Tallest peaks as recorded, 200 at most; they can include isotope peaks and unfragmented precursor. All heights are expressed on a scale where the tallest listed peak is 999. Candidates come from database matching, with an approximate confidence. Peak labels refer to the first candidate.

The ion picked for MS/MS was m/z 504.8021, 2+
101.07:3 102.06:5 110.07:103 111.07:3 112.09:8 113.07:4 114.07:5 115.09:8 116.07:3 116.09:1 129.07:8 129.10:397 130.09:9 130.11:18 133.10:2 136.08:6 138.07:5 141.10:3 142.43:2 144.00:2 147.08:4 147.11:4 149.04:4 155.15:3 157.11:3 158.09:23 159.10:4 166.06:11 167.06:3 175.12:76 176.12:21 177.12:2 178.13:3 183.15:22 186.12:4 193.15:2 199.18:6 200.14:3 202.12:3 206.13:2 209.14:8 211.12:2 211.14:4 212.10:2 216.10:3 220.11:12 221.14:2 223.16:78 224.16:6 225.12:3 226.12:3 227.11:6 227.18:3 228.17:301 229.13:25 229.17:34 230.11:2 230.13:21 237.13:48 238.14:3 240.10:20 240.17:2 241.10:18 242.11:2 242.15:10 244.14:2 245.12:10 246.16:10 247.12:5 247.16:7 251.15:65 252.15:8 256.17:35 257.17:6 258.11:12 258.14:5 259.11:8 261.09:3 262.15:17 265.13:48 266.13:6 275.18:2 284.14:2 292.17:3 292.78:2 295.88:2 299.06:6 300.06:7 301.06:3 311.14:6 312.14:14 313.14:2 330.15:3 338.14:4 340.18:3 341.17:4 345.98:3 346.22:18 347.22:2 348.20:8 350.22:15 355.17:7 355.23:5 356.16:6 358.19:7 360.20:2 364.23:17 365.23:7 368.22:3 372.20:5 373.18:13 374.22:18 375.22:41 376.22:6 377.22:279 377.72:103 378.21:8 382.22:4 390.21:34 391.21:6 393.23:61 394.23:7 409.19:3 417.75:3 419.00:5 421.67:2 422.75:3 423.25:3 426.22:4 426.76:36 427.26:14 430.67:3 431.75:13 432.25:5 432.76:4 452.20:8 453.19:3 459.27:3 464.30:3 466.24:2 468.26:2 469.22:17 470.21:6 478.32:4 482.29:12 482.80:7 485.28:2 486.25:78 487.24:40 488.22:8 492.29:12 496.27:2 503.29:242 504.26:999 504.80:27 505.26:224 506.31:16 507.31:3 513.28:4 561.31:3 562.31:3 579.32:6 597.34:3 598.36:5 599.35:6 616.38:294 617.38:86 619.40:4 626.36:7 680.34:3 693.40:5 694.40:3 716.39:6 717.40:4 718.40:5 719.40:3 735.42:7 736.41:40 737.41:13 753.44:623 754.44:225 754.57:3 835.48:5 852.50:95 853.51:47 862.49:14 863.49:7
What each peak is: 175.12 (y1), 262.15 (y2), 390.21 (y3), 616.38 (y5), 753.44 (y6), 377.22 (y6^2+), 852.50 (y7), 426.76 (y7^2+), 256.17 (b2), 393.23 (b3), 619.40 (b5), 157.11 (y1-18), 158.09 (y1-17), 244.14 (y2-18), 245.12 (y2-17), 372.20 (y3-18), 373.18 (y3-17), 598.36 (y5-18), 599.35 (y5-17), 735.42 (y6-18), 736.41 (y6-17), 368.22 (y6-18^2+), 835.48 (y7-17), 375.22 (b3-18), 129.10 (a1), 228.17 (a2), 365.23 (a3), 504.80 (p^2+), 199.18 (int II-28), 209.14 (int VH-28), 216.10 (int QS), 223.16 (int HI-28), 227.18 (int II), 237.13 (int VH), 242.15 (int IQ), 251.15 (int HI), 350.22 (int VHI), 355.23 (int IIQ), 364.23 (int HII), 492.29 (int HIIQ), 101.07 (immonium Q), 110.07 (immonium H), 112.09 (immonium R-17), 111.07 (immonium H iso1), 130.11 (a1 iso1), 159.10 (y1-17 iso1), 176.12 (y1 iso1), 224.16 (int HI-28 iso1), 229.17 (a2 iso1), 238.14 (int VH iso1), 252.15 (int HI iso1), 377.72 (y6^2+ iso1), 391.21 (y3 iso1), 394.23 (b3 iso1), 427.26 (y7^2+ iso1), 617.38 (y5 iso1), 737.41 (y6-17 iso1), 754.44 (y6 iso1), 853.51 (y7 iso1)
Rank 1: [Carbamidomethyl]-VVHIIQSR (confidence 85%)
Modifications: carbamidomethylation on the N-terminus
Formula: C44H77N15O12
Monoisotopic mass: 1007.5876 Da
Backbone bonds with an ion: 6 of 7
Precursor neutral mass: 1007.590 Da
Residues the ladder does not order: none

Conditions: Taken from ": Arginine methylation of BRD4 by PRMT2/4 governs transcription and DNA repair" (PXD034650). Organism: Homo sapiens. Digested with trypsin. Acquisition details: instrument Orbitrap Fusion Lumos, fragmentation HCD.